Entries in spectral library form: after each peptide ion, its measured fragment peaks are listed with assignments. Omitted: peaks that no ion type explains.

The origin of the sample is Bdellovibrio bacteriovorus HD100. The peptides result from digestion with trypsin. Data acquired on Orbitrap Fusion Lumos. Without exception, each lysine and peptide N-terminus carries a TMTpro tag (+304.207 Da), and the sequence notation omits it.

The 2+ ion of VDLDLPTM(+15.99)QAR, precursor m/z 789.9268
246.155 1 <y2>
305.214 1 <whole tag>
357.186 1 <y3-NH3>
374.213 3 <y3>
376.288 4 <a1>
404.282 7 <b1>
407.715 1 <y7-H2O^2+>
519.309 8 <b2>
632.394 3 <b3>
655.349 6 <y6-CH4SO>
747.419 20 <b4>
757.926 100 <p-CH4SO^2+>
768.433 29 <y7-CH4SO>
832.430 8 <y7>
832.512 1 <a5>
860.503 10 <b5>
883.459 3 <y8-CH4SO>
996.542 10 <y9-CH4SO>
1060.546 3 <y9>
1111.570 7 <y10-CH4SO>
Est. probability: 99%

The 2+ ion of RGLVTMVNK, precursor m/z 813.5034
305.214 12 <whole tag>
451.318 25 <y1>
461.314 18 <b1>
565.360 16 <y2>
614.394 4 <b3-NH3>
664.429 10 <y3>
713.463 6 <b4-NH3>
730.484 8 <b4>
795.471 5 <y4>
804.498 17 <p-H2O^2+>
804.990 100 <p-NH3^2+>
831.534 5 <b5>
896.519 5 <y5>
934.581 5 <a6>
945.550 6 <b6-NH3>
962.575 6 <b6>
1033.654 10 <a7>
1044.618 6 <b7-NH3>
1061.644 7 <b7>
1165.690 7 <y8>
1175.686 17 <b8>
Est. probability: 99%

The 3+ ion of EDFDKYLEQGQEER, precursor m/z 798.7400
304.161 73 <y2>
305.214 32 <whole tag>
434.256 31 <b1>
549.284 65 <b2>
618.283 37 <y5>
622.344 43 <b5^2+>
703.875 61 <b6^2+>
746.342 84 <y6>
760.416 44 <b7^2+>
792.420 100 <y10^2+>
811.378 96 <b4>
824.937 41 <b8^2+>
875.384 57 <y7>
888.965 25 <b9^2+>
917.479 14 <b10^2+>
923.468 83 <y12^2+>
980.980 26 <y13^2+>
988.469 44 <y8>
1046.021 24 <b12^2+>
Est. probability: 99%

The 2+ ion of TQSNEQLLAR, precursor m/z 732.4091
175.119 100 <y1>
229.129 37 <y2-NH3>
305.215 40 <whole tag>
342.214 17 <y3-NH3>
359.240 25 <y3>
406.261 74 <b1>
472.322 27 <y4>
506.327 19 <a2>
534.322 53 <b2>
600.384 75 <y5>
621.350 24 <b3>
735.396 39 <b4>
843.466 23 <y7>
864.441 81 <b5>
930.499 42 <y8>
992.501 64 <b6>
1041.540 28 <y9-NH3>
1058.554 40 <y9>
1105.580 26 <b7>
Est. probability: 99%

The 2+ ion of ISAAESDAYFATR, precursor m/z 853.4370
259.140 8 <y2-NH3>
305.214 25 <whole tag>
382.176 5 <int AYF>
390.304 32 <a1>
418.299 51 <b1>
494.271 10 <y4>
505.330 18 <b2>
576.368 13 <b3>
619.406 5 <a4>
647.404 16 <b4>
728.373 100 <y6>
776.445 9 <b5>
844.935 15 <p-NH3^2+>
930.436 17 <y8>
978.506 25 <b7>
1049.543 16 <b8>
1050.550 18 <b8 isotope>
1130.500 7 <y10>
1201.543 8 <y11>
1202.546 11 <y11 isotope>
1212.609 7 <b9>
1288.576 36 <y12>
Est. probability: 99%